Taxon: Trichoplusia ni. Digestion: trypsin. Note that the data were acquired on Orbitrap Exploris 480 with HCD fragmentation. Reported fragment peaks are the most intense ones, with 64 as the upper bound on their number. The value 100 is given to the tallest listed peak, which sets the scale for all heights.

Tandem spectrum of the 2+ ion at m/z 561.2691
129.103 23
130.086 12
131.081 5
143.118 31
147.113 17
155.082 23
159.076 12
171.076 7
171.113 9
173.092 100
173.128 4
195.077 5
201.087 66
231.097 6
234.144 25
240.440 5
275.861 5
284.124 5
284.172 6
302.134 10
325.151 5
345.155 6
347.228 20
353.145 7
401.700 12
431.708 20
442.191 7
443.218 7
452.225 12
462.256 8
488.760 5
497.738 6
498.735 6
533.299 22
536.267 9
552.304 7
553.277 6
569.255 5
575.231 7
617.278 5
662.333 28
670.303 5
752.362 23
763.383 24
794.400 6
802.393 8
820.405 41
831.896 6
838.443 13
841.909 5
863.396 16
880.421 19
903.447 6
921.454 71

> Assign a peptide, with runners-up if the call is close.
AETGTEADLSK, probability 99%

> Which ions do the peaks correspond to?
129.103,y(1)-H2O
130.086,y(1)-NH3
131.081,internal TG-CO
147.113,y(1)
159.076,internal TG
173.092,a(2)
201.087,b(2)
231.097,internal ET
234.144,y(2)
284.124,b(3)-H2O
302.134,b(3)
347.228,y(3)
401.700,y(8)-H2O^2
442.191,b(5)-H2O
452.225,y(9)-H2O^2
462.256,y(4)
662.333,y(6)
763.383,y(7)
802.393,y(8)-H2O
820.405,y(8)
903.447,y(9)-H2O
921.454,y(9)

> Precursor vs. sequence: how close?
The calculated m/z comes out at 561.2697, for an error of -1.0 ppm.